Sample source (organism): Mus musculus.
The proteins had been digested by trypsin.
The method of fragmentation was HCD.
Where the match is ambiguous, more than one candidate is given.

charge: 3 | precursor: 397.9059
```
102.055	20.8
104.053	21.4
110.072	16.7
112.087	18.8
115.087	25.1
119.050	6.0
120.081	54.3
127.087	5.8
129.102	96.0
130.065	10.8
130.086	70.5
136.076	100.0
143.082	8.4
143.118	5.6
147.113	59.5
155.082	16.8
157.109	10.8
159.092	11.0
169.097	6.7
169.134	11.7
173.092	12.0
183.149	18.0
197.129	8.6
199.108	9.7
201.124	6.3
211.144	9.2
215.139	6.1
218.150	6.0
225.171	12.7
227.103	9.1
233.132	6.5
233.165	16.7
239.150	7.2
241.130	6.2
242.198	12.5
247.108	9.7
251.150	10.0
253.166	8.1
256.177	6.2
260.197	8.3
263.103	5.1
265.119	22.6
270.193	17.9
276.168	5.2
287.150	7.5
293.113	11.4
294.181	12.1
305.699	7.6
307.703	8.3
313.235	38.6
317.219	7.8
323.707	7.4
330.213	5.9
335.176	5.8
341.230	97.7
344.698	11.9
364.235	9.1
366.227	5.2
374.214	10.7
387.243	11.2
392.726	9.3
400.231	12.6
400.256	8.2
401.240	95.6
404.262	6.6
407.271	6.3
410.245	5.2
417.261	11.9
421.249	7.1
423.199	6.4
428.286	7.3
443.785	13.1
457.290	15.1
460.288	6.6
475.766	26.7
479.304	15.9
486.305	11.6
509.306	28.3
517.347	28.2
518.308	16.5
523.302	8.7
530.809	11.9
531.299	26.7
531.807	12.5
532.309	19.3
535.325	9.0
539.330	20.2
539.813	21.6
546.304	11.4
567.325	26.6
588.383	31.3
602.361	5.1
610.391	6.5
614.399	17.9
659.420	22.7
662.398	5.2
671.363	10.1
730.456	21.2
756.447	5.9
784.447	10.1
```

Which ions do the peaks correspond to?
* 147.113 = y1 +K
* 323.707 = y5++
* 539.813 = y8++ +FRE
* 417.261 = b3 +LFR
* 546.304 = b4 +E
* 401.240 = b6++ +VR
* 523.302 = b8++ +IM
* 129.102 = y1-H2O
* 130.086 = y1-NH3
* 374.214 = y3-NH3
* 530.809 = y8-H2O++
* 531.299 = y8-NH3++
* 400.231 = b3-NH3
* 784.447 = b6-NH3
* 392.726 = b6-NH3++
* 233.165 = a2
* 518.308 = a4
* 102.055 = imm. E
* 104.053 = imm. M
* 112.087 = imm. R-NH3
* 120.081 = imm. F

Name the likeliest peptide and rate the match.
LFREVRIMK (0.98)
Probable co-eluting peptide: RLAPEYEAAATRLK, charge 4, m/z 397.98; its peaks: y2 260.197, b2 270.193, b3 341.230, y4 517.347, b5 567.325, y5 588.383, y6 659.420, y7 730.456